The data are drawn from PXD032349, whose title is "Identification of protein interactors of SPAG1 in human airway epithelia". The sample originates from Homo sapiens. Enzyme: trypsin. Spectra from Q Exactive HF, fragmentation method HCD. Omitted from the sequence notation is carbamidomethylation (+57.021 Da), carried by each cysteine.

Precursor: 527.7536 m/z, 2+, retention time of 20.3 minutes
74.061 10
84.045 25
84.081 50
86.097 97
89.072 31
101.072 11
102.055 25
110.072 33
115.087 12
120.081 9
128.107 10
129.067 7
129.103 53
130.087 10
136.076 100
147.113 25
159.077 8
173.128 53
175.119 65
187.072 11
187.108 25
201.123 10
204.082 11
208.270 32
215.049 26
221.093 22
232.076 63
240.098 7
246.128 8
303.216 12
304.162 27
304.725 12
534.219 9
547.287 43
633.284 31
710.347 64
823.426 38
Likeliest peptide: ACLYAEATR [98%]
PTMs: only the fixed ones | Chemical formula: C44H71N13O15S | Precursor error: +1.2 ppm | Matched intensity: 50% | Cleavages seen: 4 of 8 | Source protein: Intraflagellar transport protein 70B (IFT70B, Q8N4P2) | Position in protein: 92-100 | Organism: Homo sapiens | Precursor neutral mass: 1053.493 Da | Order taken from the database: A1-C2, A5-T8
Matched peaks: 136.076 -> Imm-Y, 86.097 -> Imm-L/I, 175.119 -> y1, 710.347 -> y6, 232.076 -> b2, 547.287 -> y5, 823.426 -> y7, 84.045 -> Imm-E-H2O, 102.055 -> Imm-E, 204.082 -> a2, 74.061 -> Imm-T